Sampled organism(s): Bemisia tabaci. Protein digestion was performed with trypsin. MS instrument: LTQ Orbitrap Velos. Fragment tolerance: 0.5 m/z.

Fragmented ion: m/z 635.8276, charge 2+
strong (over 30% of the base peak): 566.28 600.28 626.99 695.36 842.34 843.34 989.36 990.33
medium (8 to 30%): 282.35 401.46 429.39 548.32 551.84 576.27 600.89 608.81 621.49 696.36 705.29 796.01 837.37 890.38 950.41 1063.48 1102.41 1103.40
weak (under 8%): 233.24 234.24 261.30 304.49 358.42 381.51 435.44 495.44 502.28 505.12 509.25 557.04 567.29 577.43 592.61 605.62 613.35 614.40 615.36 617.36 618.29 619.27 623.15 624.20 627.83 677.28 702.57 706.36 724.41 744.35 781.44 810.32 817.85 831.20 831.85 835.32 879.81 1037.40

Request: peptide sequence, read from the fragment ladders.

A precursor at m/z 635.8276 with charge 2+ means a neutral mass of 1269.641 Da.

Start at 19.018 (water plus a proton) and follow the y series from the C-terminus:
y2 234.24: +215.22 = a gap (could be K/Q + S, or N + T, in either order)
y4 509.25: +275.01 = a gap (could be F + K/Q, or K/Q + M(+15.99), in either order)
y5 566.28: +57.03 = G
y6 695.36: +129.08 = E
y7 842.34: +146.98 = F
y8 989.36: +147.02 = F
y9 1102.41: +113.05 = L/I
How far from the last y ion to MH+? 168.24 = a gap (could be A + P, in either order)

b series | from N-terminus | start H+ (1.007):
b? 429.39: +428.38 = a gap of unknown composition
b? 576.27: +146.88 = F
b? 705.29: +129.02 = E
b? 890.38: +185.09 = a gap (could be A + N, or G + K/Q, in either order)
b? 1037.40: +147.02 = F
Going from the last b ion to the whole peptide (MH+ minus water): 215.24 = a gap (could be K/Q + S, or N + T, in either order)

The complement of y 509.25 lies 127.97 from b 890.38: K/Q

These steps get as far as (168.24 Da)LFFEG(K/Q)F(215.22 Da), leaving the gaps open. Mass does not tell L from I, so L stands for either.

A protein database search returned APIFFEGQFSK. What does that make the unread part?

The gap of 168.24 is AP, calculated 168.090.
The gap of 215.22 is SK, calculated 215.127.
Its calculated mass is 1269.639 Da, and the precursor gives 1269.641.

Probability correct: 0.99
Identified fragments: 234.24 (y2 +SK) | 509.25 (y4 +QF) | 566.28 (y5 +G) | 695.36 (y6 +E) | 842.34 (y7 +F) | 989.36 (y8 +F) | 1102.41 (y9 +I) | 551.84 (y9²⁺) | 600.28 (y10²⁺ +P) | 429.39 (b4) | 576.27 (b5 +F) | 705.29 (b6 +E) | 890.38 (b8 +GQ) | 1037.40 (b9 +F) | 744.35 (b7-H2O) | 548.32 (a5 or y5-H2O) | 626.99 (prec-H2O²⁺) | 567.29 (y5 iso1) | 577.43 (b5 iso1) | 696.36 (y6 iso1) | 706.36 (b6 iso1) | 843.34 (y7 iso1) | 990.33 (y8 iso1) | 1103.40 (y9 iso1)